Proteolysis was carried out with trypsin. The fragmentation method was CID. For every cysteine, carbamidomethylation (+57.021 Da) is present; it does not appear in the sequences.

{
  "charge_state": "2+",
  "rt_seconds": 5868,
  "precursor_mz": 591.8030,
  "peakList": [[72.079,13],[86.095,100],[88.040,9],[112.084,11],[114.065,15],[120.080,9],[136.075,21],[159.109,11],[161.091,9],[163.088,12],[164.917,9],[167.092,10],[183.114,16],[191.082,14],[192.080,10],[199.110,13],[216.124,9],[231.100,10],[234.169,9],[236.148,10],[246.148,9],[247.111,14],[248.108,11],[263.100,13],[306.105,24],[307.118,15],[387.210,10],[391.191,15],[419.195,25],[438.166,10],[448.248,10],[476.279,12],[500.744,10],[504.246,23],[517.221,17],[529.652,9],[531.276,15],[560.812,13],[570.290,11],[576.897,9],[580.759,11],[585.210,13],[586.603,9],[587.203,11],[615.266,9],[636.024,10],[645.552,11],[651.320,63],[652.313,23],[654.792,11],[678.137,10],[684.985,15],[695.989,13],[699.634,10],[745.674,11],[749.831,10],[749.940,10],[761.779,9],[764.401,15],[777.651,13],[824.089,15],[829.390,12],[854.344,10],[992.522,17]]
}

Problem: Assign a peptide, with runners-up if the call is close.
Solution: [Carbamyl]-FDLIFGSNAR
Probability correct: 85%

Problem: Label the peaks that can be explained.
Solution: L/I immonium at 86.095 | D immonium at 88.040 | F immonium at 120.080 | a1 at 163.088 | b1 at 191.082 | b2 at 306.105 | a3 at 391.191 | b3 at 419.195 | y5 at 504.246 | y6 at 651.320 | y7 at 764.401 | y9 at 992.522

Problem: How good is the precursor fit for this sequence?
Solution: Calculated m/z 591.7987 implies an error of +7.2 ppm.